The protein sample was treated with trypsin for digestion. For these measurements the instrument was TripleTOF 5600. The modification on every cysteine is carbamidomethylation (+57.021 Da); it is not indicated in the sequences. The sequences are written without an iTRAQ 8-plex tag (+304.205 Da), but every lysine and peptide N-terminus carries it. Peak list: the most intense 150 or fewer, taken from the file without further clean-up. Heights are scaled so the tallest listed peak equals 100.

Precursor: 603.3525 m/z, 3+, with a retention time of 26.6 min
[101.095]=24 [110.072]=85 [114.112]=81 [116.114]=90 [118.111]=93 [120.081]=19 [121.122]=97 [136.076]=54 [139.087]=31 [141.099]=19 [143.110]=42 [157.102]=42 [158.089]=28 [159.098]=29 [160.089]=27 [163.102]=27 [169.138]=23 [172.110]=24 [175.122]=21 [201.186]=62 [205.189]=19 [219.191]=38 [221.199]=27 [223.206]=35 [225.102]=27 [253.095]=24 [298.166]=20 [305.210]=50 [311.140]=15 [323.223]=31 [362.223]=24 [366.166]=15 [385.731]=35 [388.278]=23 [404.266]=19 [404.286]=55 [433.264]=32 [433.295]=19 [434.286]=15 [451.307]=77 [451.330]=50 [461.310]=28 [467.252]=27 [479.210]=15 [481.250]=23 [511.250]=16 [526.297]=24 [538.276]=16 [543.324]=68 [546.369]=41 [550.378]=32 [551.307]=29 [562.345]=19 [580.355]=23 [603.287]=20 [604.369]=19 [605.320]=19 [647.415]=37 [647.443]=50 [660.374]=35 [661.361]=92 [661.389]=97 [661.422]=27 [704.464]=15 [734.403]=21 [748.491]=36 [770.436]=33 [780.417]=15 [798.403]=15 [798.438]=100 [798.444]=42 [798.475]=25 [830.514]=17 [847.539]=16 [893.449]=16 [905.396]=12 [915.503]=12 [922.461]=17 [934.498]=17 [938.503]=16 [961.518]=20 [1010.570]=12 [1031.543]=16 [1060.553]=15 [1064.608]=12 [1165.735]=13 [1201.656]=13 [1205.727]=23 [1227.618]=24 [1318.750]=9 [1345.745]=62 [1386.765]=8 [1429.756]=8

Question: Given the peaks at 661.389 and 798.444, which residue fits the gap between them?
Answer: The distance between the peaks is 137.055, which fits the residue mass of histidine (H), 137.059.

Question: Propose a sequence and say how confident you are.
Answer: GAIDHYVTPVK
Chance of being right: 0.99

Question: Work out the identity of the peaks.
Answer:
b4 661.389
tag reporter 121.122
tag reporter 118.111
tag reporter 116.114
imm. H 110.072
tag reporter 114.112
imm. Y 136.076
cleaved tag 305.210
y3 647.443
b5 798.444
y4 748.491
b2 433.264
y2 550.378
b6²⁺ 481.250
b6 961.518
y5-NH3 830.514
y5 847.539
y1-NH3 434.286
b5-H2O 780.417
b7 1060.553

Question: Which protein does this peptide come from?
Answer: Large ribosomal subunit protein uL16m (MRPL16, A0ABI8AQ77), residues 198 to 208.

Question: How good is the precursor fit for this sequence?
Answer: Error -5.3 ppm vs. calculated m/z 603.3557.

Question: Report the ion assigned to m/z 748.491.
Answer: At m/z 748.491 the ion is y4, which denotes the last 4 residues (TPVK), charge 1+.

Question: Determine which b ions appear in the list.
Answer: b2, b4, b5, b6 and b7.